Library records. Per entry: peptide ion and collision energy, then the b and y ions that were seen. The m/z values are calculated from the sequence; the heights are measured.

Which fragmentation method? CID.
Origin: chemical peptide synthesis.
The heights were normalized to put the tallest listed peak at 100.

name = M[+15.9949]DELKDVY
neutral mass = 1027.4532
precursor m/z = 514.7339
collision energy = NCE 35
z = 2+
mz|int|annotation
182.081|46|y1
263.070|5|b2
281.150|2|y2
374.663|3|b6++
392.112|12|b3
396.177|1|y3
424.197|26|b7++
441.216|1|y7++
505.196|36|b4
524.271|6|y4
633.291|2|b5
637.356|8|y5
748.318|9|b6
766.398|5|y6
847.387|100|b7
881.425|1|y7

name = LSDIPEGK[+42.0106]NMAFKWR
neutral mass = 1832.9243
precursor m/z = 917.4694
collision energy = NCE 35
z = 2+
mz|int|annotation
316.150|7|b3
361.198|5|y2
429.234|3|b4
441.732|1|b8++
489.293|6|y3
590.308|7|y9++
636.362|10|y4
654.830|2|y10++
703.356|100|y11++
707.399|8|y5
712.351|1|b7
759.898|51|y12++
817.411|13|y13++
838.439|6|y6
860.927|6|y14++
882.457|3|b8
952.482|11|y7
1122.588|3|y8
1127.540|2|b10
1179.609|19|y9
1198.577|2|b11
1308.652|6|y10
1345.646|4|b12
1405.704|64|y11
1473.741|3|b13
1659.820|3|b14

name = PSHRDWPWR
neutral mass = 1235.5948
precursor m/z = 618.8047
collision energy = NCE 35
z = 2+
mz|int|annotation
175.119|1|y1
361.198|1|y2
458.251|8|y3
478.252|5|b4
526.762|4|y7++
531.749|3|b8++
570.278|4|y8++
593.279|100|b5
644.330|98|y4
759.357|5|y5
779.358|7|b6
1062.490|8|b8

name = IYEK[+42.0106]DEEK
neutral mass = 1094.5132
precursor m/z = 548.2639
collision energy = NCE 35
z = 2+
mz|int|annotation
276.155|4|y2
277.155|23|b2
405.198|3|y3
406.197|5|b3
410.190|3|y6++
491.722|16|y7++
520.225|8|y4
576.303|4|b4
690.330|20|y5
691.330|9|b5
819.373|100|y6
820.372|26|b6
949.415|5|b7
982.436|16|y7

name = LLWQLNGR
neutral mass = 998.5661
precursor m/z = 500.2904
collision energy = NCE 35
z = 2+
mz|int|annotation
175.119|1|y1
227.175|18|b2
232.140|4|y2
346.183|21|y3
387.206|100|y6++
413.255|9|b3
443.748|8|y7++
459.267|30|y4
541.313|9|b4
587.326|31|y5
654.397|11|b5
768.440|3|b6
773.405|81|y6
886.489|3|y7

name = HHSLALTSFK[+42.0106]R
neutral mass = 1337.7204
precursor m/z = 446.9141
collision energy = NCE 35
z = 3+
mz|int|annotation
175.119|2|y1
238.124|2|b4++
246.650|6|y3++
273.643|6|b5++
275.125|6|b2
290.166|18|y4++
330.185|39|b6++
340.690|51|y5++
345.224|21|y2
362.157|2|b3
380.709|100|b7++
397.232|15|y6++
424.225|48|b8++
432.751|8|y7++
475.241|7|b4
489.293|18|y8++
492.293|63|y3
497.759|5|b9++
532.809|3|y9++
546.278|32|b5
579.325|60|y4
582.812|4|b10++
601.338|2|y10++
659.362|29|b6
680.373|29|y5
760.410|9|b7
793.457|2|y6
847.442|2|b8

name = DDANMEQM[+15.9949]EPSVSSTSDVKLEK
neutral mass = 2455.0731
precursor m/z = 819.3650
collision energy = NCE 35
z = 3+
mz|int|annotation
302.098|2|b3
389.239|2|y3
416.141|5|b4
460.258|2|y8++
503.774|3|y9++
517.334|2|y4
547.182|20|b5
596.825|2|y11++
616.403|4|y5
640.341|2|y12++
676.224|7|b6
688.867|41|y13++
731.430|4|y6
753.388|22|y14++
804.283|4|b7
826.906|5|y15++
890.935|50|y16++
919.509|3|y8
951.318|2|b8
955.457|100|y17++
1006.542|2|y9
1020.977|60|y18++
1077.998|29|y19++
1080.361|5|b9
1093.573|5|y10
1113.517|7|y20++
1155.491|2|b21++
1177.414|3|b10
1363.514|2|b12
1376.727|2|y13

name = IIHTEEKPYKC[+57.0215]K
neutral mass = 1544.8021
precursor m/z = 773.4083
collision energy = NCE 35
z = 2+
mz|int|annotation
307.143|11|y2
364.234|20|b3
435.238|2|y3
465.282|6|b4
591.795|2|y9++
594.325|14|b5
620.340|6|b10++
660.324|100|y10++
695.354|47|y5
700.356|20|b11++
716.866|14|y11++
723.367|27|b6
823.449|25|y6
851.462|26|b7
948.515|2|b8
952.492|21|y7
1081.535|20|y8
1111.578|10|b9
1182.582|36|y9
1239.673|17|b10
1319.641|7|y10

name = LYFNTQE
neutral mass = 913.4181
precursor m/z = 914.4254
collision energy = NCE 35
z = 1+
mz|int|annotation
276.119|4|y2
277.155|5|b2
377.167|14|y3
424.223|6|b3
491.210|31|y4
538.266|24|b4
638.278|69|y5
639.314|58|b5
767.372|100|b6
801.341|6|y6

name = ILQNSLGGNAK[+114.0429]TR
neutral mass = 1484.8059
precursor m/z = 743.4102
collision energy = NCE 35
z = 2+
mz|int|annotation
227.175|2|b2
276.167|8|y2
355.234|6|b3
380.707|1|y6++
409.217|3|y7++
465.759|1|y8++
469.277|4|b4
509.275|1|y9++
518.305|15|y3
556.309|9|b5
566.297|4|y10++
589.342|14|y4
605.831|2|b11++
630.326|27|y11++
669.393|12|b6
686.868|23|y12++
703.385|11|y5
726.414|12|b7
760.406|30|y6
783.436|1|b8
817.427|100|y7
897.479|2|b9
930.512|29|y8
968.516|5|b10
1017.544|18|y9
1131.587|22|y10
1210.654|7|b11
1259.645|4|y11
1311.702|3|b12

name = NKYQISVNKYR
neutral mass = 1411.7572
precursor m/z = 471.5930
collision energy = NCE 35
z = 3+
mz|int|annotation
175.119|3|y1
243.145|4|b2
290.664|3|y4++
324.179|2|b5++
338.182|6|y2
340.198|3|y5++
367.695|2|b6++
383.714|7|y6++
406.208|4|b3
417.229|1|b7++
440.256|5|y7++
466.277|80|y3
504.285|11|y8++
534.267|4|b4
580.320|14|y4
585.817|100|y9++
647.351|3|b5
649.864|3|y10++
679.389|5|y5
734.383|2|b6
766.421|6|y6
833.452|1|b7
879.505|2|y7